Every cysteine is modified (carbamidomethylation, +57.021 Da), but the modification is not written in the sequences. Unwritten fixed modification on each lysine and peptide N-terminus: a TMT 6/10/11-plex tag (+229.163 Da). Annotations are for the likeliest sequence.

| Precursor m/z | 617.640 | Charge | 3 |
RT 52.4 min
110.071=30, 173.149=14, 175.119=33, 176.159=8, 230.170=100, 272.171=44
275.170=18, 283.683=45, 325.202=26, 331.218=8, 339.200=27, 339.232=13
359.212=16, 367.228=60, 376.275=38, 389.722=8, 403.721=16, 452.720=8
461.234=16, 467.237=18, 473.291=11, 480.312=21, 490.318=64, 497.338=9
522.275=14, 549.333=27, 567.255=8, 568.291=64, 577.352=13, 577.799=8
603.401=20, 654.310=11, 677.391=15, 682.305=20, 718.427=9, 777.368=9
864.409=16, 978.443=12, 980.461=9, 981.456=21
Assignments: y1+ 376.275 | y2+ 490.318 | y3+ 603.401 | y4+ 718.427 | b1+ 367.228 | b2+ 480.312 | y2-NH3+ 473.291 | b3-H3PO4+ 549.333 | b3-H3PO4++ 275.170 | b4-H3PO4+ 677.391 | b4-H3PO4++ 339.200 | b5-H3PO4++ 403.721 | b6-H3PO4++ 461.234 | a1+ 339.232 | immonium H 110.071 | cleaved tag 230.170
ID: HLS[+79.9663]QEDNDLNK - secure
Mods: phosphorylation on S3 | Formula: C69[13C]8H126N19[15N]2O29P | Calculated monoisotopic mass: 1849.8977 Da | Matched intensity: 52% | Bond coverage: 6 of 10 | From protein: Coiled-coil domain-containing protein 82 (CCDC82, Q8N4S0) | Taxon: Homo sapiens

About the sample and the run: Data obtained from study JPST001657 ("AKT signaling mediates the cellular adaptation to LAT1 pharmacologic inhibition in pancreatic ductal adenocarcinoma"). The material is from Homo sapiens. Digestion protease: trypsin. The experiment used Q Exactive as its mass spectrometer.